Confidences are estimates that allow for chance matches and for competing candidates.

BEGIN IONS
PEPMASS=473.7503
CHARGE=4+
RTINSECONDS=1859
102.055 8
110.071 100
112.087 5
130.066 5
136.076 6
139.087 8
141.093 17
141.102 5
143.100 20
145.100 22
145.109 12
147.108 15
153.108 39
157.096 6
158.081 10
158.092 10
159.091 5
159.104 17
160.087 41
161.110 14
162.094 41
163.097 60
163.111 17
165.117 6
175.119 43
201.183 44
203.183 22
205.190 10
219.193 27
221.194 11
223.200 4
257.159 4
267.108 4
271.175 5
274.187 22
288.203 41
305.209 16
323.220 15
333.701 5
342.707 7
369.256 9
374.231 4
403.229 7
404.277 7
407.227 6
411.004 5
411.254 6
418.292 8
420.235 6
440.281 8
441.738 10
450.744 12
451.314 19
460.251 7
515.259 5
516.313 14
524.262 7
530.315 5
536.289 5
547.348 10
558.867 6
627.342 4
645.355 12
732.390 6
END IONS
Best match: NK[+304.2054]HESM[+15.9949]ISELEVR
Certainty: near certain
Calculated monoisotopic mass: 1890.9776 Da; Protein match: Myosin-11 (MYH11, P35749); Protein positions: 1030-1042; Neutral mass: 1890.972 Da
Labelled peaks:
102.055 → E immonium
110.071 → H immonium
112.087 → R-NH3 immonium
158.092 → y1-NH3
175.119 → y1
257.159 → y2-NH3
274.187 → y2
305.209 → cleaved tag
333.701 → b3-H2O^2+
342.707 → b3^2+
403.229 → y3
407.227 → b4^2+
441.738 → b5-H2O^2+
450.744 → b5^2+
515.259 → b6-H2O^2+
516.313 → y4
524.262 → b6^2+
547.348 → b2
627.342 → y5-H2O
645.355 → y5
732.390 → y6

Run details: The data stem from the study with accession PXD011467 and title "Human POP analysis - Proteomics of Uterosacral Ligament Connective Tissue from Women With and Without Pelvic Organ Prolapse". Species of origin: Homo sapiens. Conditions of this sample: material: uterosacral ligament connective tissue. The protease here was trypsin. The instrument used was Q Exactive.